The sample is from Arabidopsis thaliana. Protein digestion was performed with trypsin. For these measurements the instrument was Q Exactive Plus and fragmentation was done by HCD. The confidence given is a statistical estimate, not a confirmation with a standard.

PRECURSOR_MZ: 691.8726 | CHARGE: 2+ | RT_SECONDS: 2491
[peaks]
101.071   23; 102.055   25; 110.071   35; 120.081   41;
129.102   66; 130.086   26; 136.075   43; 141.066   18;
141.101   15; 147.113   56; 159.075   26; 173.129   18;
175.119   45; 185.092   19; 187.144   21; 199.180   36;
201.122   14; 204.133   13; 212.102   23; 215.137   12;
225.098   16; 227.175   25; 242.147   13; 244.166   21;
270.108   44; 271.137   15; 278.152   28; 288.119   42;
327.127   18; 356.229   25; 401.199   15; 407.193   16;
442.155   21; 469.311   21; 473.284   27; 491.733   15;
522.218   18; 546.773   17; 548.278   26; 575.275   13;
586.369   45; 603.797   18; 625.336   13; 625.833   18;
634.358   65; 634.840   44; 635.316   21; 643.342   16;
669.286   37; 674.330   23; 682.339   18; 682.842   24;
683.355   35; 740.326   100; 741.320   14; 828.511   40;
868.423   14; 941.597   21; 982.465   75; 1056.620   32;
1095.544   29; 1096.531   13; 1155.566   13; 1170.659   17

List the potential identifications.
DPNDLK(gg)LNAIR, 99%

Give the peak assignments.
175.119 is y1; 473.284 is y4; 586.369 is y5; 828.511 is y6; 941.597 is y7; 1056.620 is y8; 1170.659 is y9; 634.358 is y10 2+; 327.127 is b3; 442.155 is b4; 1095.544 is b9; 548.278 is b9 2+; 185.092 is a2; 683.355 is precursor-NH3 2+; 469.311 is internal LK(gg)L

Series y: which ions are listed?
y1, y4, y5, y6, y7, y8, y9 and y10.